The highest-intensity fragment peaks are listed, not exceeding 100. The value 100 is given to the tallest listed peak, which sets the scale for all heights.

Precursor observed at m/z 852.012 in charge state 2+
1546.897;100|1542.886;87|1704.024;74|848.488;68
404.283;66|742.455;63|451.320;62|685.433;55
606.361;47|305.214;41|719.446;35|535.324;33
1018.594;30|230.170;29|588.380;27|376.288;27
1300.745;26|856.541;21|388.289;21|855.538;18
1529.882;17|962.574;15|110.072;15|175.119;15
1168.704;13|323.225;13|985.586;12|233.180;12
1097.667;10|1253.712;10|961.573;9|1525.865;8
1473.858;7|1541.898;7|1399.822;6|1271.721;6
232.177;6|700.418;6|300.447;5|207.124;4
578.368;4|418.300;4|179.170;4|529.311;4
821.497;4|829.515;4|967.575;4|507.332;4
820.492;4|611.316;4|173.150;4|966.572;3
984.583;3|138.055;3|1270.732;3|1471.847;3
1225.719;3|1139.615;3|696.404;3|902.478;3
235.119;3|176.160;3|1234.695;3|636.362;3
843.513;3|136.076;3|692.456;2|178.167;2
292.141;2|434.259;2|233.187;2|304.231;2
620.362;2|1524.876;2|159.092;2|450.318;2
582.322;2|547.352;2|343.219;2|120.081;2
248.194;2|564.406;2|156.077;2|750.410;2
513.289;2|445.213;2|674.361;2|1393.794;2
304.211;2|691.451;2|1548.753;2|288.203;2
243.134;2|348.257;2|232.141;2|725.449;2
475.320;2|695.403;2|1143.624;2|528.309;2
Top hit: (+304.21)-VMALELGPHK(+304.21)
Probability: 0.99
Modifications: a TMTpro tag on the N-terminus and a TMTpro tag on K10
Calculated monoisotopic mass: 1702.0097 Da
Share of listed intensity explained: 51%
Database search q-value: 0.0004
Source protein: L-xylulose reductase (DCXR, Q7Z4W1)
Residues: 162-171
Protein's organism: Homo sapiens
Precursor neutral mass: 1702.009 Da
Order taken from the database: none
Assigned peaks:
  848.488 b5
  404.283 b1
  742.455 y4
  451.320 y1
  685.433 y3
  606.361 b3
  305.214 tag ion
  719.446 b4
  535.324 b2
  1018.594 b7
  588.380 y2
  376.288 a1
  855.538 y5
  110.072 Imm-H
  1168.704 y8
  1097.667 y7
  961.573 b6
  207.124 internal PH-CO
  578.368 a3
  967.575 y6-H2O isotope
  507.332 a2
  820.492 a5
  966.572 y6-H2O
  984.583 y6
  235.119 internal PH
  1234.695 b9-H2O
  292.141 internal GPH
  445.213 internal MALE
  691.451 a4
  243.134 internal LE

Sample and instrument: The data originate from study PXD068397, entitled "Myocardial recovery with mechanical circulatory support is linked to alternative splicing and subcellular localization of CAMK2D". The specimen is from Homo sapiens. The study seeks molecular signatures of myocardial recovery (reverse remodeling) after left ventricular assist device support in heart failure. Paired pre- and post-LVAD myocardial samples from responders and non-responders, plus non-failing control hearts, were profiled by RNA-seq and TMT proteomics and phosphoproteomics, with follow-up in rodent cardiomyocytes and engineered heart tissues. Proteolytic enzyme: trypsin. Acquisition was done on Q Exactive HF-X. Fragment peaks have been charge-reduced to 1+ wherever their charge could be determined.